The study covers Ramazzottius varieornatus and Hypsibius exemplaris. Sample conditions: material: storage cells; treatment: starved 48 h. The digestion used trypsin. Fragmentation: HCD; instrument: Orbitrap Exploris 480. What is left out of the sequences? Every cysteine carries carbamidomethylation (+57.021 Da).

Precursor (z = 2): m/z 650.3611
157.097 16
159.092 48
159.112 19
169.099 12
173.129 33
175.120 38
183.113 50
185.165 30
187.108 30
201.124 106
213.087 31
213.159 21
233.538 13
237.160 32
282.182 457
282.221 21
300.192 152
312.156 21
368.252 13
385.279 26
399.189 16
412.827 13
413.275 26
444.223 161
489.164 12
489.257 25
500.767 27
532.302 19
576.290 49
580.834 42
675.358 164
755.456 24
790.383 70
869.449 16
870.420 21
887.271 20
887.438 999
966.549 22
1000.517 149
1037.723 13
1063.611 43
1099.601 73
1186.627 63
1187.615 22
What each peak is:
y1: 175.120
y3: 489.257
y4: 576.290
y5: 675.358
y6: 790.383
y7: 887.438
y7++: 444.223
y8: 1000.517
y8++: 500.767
y9: 1099.601
y10: 1186.627
b2: 201.124
b3: 300.192
b4: 413.275
y7-NH3: 870.420
b2-H2O: 183.113
b3-H2O: 282.182
a2: 173.129
a4: 385.279
internal SV-CO: 159.112
internal SV-H2O: 169.099
internal VL-CO: 185.165
internal SV: 187.108
internal PD: 213.087
internal VL: 213.159
internal PDV: 312.156
internal PDVS: 399.189
imm W: 159.092
Candidates, best first:
- ISVLPDVSWQR	0.90
Modified residues: none | Chemical formula: C59H94N16O17 | Calculated mass: 1298.6983 Da | Precursor mass error: +7.2 ppm | Cleavages seen: 9 of 10 | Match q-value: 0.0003 | Protein: Uncharacterized protein (RvY_10577-1, A0A1D1VD79) | Residues: 19-29 | Observed mass: 1298.708 Da | Residues the ladder does not order: W9-Q10